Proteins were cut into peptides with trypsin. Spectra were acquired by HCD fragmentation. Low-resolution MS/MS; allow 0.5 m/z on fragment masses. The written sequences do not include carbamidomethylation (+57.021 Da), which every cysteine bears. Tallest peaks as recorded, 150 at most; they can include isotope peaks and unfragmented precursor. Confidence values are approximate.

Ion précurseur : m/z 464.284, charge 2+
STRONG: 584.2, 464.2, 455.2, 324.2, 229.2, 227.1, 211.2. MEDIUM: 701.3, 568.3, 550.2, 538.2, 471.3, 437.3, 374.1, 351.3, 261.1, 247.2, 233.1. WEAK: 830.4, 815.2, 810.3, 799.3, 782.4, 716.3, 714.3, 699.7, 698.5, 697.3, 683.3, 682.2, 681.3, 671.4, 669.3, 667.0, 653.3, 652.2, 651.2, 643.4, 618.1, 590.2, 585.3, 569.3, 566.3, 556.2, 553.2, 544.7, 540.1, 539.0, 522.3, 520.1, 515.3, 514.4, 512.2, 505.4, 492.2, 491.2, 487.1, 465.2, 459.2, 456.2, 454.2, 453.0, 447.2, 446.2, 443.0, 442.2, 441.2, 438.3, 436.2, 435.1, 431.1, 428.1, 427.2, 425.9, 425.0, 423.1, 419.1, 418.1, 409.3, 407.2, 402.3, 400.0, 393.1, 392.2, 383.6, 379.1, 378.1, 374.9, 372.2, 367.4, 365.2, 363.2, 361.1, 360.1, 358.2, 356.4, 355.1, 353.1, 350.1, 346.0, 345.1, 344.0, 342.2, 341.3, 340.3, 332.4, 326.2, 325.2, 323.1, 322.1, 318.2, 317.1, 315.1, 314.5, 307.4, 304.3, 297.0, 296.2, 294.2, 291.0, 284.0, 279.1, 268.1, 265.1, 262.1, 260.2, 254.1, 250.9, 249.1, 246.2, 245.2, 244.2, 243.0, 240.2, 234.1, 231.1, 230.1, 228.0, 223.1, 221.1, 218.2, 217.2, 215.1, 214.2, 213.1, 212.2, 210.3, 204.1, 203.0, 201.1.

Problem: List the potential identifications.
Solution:
1. ILPIIMEV (confidence 0.95)

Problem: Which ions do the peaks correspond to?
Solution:
m/z 247.2: y2
m/z 378.1: y3
m/z 491.2: y4
m/z 701.3: y6
m/z 227.1: b2
m/z 324.2: b3
m/z 437.3: b4
m/z 550.2: b5
m/z 681.3: b6
m/z 296.2: a3
m/z 409.3: a4
m/z 455.2: parent-H2O²⁺
m/z 438.3: b4 isotope
m/z 492.2: y4 isotope
m/z 682.2: b6 isotope

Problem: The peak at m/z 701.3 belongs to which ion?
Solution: The peak at m/z 701.3 belongs to y6, i.e. the last 6 residues (PIIMEV), charge 1+.

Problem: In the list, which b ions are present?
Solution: b2, b3, b4, b5 and b6.